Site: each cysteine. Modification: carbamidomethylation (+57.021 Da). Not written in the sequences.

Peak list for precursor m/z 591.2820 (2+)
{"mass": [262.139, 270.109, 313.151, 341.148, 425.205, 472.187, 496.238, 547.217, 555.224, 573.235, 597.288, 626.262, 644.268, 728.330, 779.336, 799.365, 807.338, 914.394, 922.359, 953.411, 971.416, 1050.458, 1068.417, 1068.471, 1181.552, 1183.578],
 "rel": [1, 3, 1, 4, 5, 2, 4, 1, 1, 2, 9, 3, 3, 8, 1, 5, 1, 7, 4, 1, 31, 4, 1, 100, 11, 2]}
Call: IPGDAMTAYDK
Estimated confidence: 0.99
Theoretical neutral mass: 1180.5434 Da | Precursor mass error: +5.1 ppm | Explained intensity: 91% | Backbone bonds with an ion: 9 of 10
Explained peaks: 262.139 y2; 425.205 y3; 496.238 y4; 597.288 y5; 728.330 y6; 799.365 y7; 914.394 y8; 971.416 y9; 1068.471 y10; 953.411 y9-H2O; 1050.458 y10-H2O; 1181.552 p; 270.109 int PGD; 341.148 int PGDA; 472.187 int PGDAM; 573.235 int PGDAMT

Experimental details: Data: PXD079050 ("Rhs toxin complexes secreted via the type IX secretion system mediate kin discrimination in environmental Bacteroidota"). The sample was obtained from Chryseobacterium nematophagum. Experimental condition: material: culture supernatant (secreted proteins); time: overnight culture; extract: TCA precipitation. Cleavage enzyme: trypsin. Instrument used: timsTOF HT.